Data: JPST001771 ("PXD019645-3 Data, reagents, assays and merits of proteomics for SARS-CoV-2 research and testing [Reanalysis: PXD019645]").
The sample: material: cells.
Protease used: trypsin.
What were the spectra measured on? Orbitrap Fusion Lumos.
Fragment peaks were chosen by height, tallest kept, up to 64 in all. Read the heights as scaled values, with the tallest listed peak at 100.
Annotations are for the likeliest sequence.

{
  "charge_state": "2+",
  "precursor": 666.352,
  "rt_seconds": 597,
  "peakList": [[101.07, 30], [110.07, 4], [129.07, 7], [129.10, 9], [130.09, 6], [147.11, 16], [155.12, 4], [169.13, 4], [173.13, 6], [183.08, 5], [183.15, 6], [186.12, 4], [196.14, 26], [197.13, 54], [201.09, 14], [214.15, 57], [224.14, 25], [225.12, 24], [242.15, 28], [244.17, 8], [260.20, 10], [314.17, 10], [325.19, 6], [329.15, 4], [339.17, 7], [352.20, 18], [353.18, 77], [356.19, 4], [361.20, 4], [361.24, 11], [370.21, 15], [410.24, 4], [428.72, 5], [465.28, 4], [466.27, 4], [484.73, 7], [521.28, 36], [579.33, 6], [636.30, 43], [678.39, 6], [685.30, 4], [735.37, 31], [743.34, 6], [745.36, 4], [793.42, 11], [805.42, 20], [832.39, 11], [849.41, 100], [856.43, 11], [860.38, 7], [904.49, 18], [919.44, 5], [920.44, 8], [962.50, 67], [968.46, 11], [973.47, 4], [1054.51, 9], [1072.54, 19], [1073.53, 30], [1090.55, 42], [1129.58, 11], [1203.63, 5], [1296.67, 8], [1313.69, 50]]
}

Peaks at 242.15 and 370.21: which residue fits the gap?
Measured gap 128.06 versus residue mass 128.06: a match to glutamine (Q).

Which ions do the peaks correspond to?
101.07	a1
129.10	y1-H2O
130.09	y1-NH3
147.11	y1
214.15	a2
224.14	b2-H2O
225.12	b2-NH3
242.15	b2
260.20	y2
329.15	internal NVD
352.20	b3-H2O
353.18	b3-NH3
356.19	internal QIN
361.24	y3
370.21	b3
465.28	b4-H2O
466.27	b4-NH3
521.28	y4
579.33	b5-H2O
636.30	y5
678.39	b6-H2O
735.37	y6
793.42	b7-H2O
832.39	y7-NH3
849.41	y7
962.50	y8
1072.54	y9-H2O
1073.53	y9-NH3
1090.55	y9
1203.63	y10

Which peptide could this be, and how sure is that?
* QLQINVDC[Carbamidomethyl]TLK [99%]